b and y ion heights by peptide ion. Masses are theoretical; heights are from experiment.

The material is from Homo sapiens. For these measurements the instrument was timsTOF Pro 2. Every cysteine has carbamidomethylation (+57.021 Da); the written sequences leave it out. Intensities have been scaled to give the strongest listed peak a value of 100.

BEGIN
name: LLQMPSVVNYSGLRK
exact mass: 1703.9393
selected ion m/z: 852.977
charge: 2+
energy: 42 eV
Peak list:
355.234;100.0 [b3]
936.526;89.5 [y8]
1219.679;52.8 [y11]
837.458;51.6 [y7]
1122.627;42.8 [y10]
1350.720;35.4 [y12]
473.319;5.6 [y4]
END

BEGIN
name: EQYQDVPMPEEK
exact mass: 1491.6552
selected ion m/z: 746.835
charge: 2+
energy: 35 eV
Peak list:
944.439;100.0 [y8]
763.326;90.9 [b6]
1235.561;63.6 [y10]
730.344;52.7 [y6]
829.412;45.5 [y7]
502.251;38.8 [y4]
END

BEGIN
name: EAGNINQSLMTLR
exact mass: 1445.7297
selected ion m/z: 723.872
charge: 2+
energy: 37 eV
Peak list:
1246.657;100.0 [y11]
389.251;77.6 [y3]
720.407;77.0 [y6]
727.337;70.3 [b7]
927.453;60.6 [b9]
1058.494;58.2 [b10]
848.466;57.0 [y7]
485.235;55.2 [b5]
962.509;52.1 [y8]
633.375;43.6 [y5]
1075.593;38.8 [y9]
520.291;37.0 [y4]
372.151;24.2 [b4]
END

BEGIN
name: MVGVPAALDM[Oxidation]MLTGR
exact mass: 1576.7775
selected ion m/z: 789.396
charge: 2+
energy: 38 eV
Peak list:
288.138;100.0 [b3]
387.206;87.2 [b4]
724.348;85.6 [y6]
231.116;58.0 [b2]
577.313;47.1 [y5]
1191.586;45.9 [y11]
1446.744;35.0 [y14]
1347.676;34.3 [y13]
739.417;33.1 [b8]
555.296;32.3 [b6]
1094.533;31.9 [y10]
839.375;30.0 [y7]
1023.496;29.2 [y9]
1245.604;29.2 [b12]
END

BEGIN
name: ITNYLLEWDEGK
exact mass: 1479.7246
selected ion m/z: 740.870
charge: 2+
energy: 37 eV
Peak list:
492.245;100.0 [b4]
876.410;91.6 [y7]
605.329;78.9 [b5]
448.204;73.9 [y4]
1152.557;73.9 [y9]
1266.600;61.3 [y10]
989.494;57.8 [y8]
634.283;54.2 [y5]
763.326;28.2 [y6]
END

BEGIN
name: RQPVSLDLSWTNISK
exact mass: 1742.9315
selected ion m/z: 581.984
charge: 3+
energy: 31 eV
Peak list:
562.320;100.0 [y5]
498.777;98.7 [b9^2+]
835.431;95.4 [y7]
285.167;93.4 [b2]
948.515;90.8 [y8]
481.288;87.5 [b4]
748.399;87.5 [y6]
681.404;74.4 [b6]
996.547;70.4 [b9]
796.431;62.5 [b7]
730.393;60.5 [y13^2+]
568.320;59.2 [b5]
398.719;55.3 [b7^2+]
909.515;49.3 [b8]
1176.626;42.1 [y10]
461.272;39.5 [y4]
1063.542;37.5 [y9]
END

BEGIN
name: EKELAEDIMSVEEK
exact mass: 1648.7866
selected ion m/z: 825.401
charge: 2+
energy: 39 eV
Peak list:
387.187;100.0 [b3]
835.423;100.0 [y7]
1150.530;90.6 [y10]
700.351;84.8 [b6]
1392.656;78.3 [y12]
1374.646;67.4 [b12]
950.450;60.9 [y8]
815.378;51.5 [b7]
1245.603;39.8 [b11]
504.266;31.9 [y4]
END

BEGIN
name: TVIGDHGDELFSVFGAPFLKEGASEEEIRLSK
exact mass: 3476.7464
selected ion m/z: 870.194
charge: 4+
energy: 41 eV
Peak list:
636.299;100.0 [b12^2+]
874.499;85.1 [y7]
916.991;75.9 [y16^2+]
1054.555;65.2 [y19^2+]
738.389;62.1 [y13^2+]
1130.568;58.5 [b21^2+]
1184.558;53.9 [b11]
759.367;52.8 [b14^2+]
868.465;50.3 [y15^2+]
371.229;48.9 [b4]
623.315;42.2 [b6]
685.833;39.7 [b13^2+]
745.457;39.7 [y6]
945.457;39.7 [b18^2+]
787.878;39.4 [b15^2+]
952.510;39.0 [y17^2+]
924.406;37.2 [b9]
1147.605;36.9 [y21^2+]
1221.139;35.4 [y22^2+]
794.931;34.7 [y14^2+]
680.336;33.3 [b7]
981.021;30.5 [y18^2+]
519.249;29.4 [b10^2+]
503.330;28.4 [y4]
1271.590;27.7 [b12]
616.414;25.2 [y5]
1218.632;21.6 [y11]
823.396;21.3 [b16^2+]
1037.490;21.3 [b10]
1645.786;10.6 [b16]
1370.659;7.8 [b13]
1517.727;6.4 [b14]
END

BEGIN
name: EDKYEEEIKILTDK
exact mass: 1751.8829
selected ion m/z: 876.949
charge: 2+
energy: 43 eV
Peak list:
665.278;100.0 [b5]
476.271;65.9 [y4]
1164.542;57.5 [b9]
1217.662;55.9 [y10]
262.140;50.3 [y2]
536.235;50.3 [b4]
1390.710;49.2 [b11]
959.577;44.7 [y8]
717.451;43.6 [y6]
1088.620;43.6 [y9]
589.356;43.0 [y5]
1036.447;40.8 [b8]
794.320;38.5 [b6]
1277.626;6.1 [b10]
END

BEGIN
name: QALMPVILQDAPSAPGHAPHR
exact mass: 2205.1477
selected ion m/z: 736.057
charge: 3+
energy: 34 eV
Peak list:
313.187;100.0 [b3]
881.971;81.4 [y17^2+]
549.284;75.2 [y11^2+]
783.910;66.4 [y15^2+]
513.765;62.4 [y10^2+]
670.826;60.2 [y13^2+]
947.491;50.7 [y18^2+]
1453.729;49.3 [y14]
444.228;46.4 [b4]
480.268;46.0 [y4]
1004.033;46.0 [y19^2+]
386.204;45.6 [y7^2+]
771.401;44.9 [y7]
606.797;42.0 [y12^2+]
1039.552;39.4 [y20^2+]
727.368;38.3 [y14^2+]
409.231;36.9 [y3]
753.433;33.2 [b7]
866.517;32.8 [b8]
640.349;30.7 [b6]
1026.523;30.3 [y10]
1212.587;27.0 [y12]
1109.602;25.9 [b10]
1340.645;25.5 [y13]
842.438;23.4 [y8]
947.996;17.9 [b19^2+]
1097.560;17.5 [y11]
END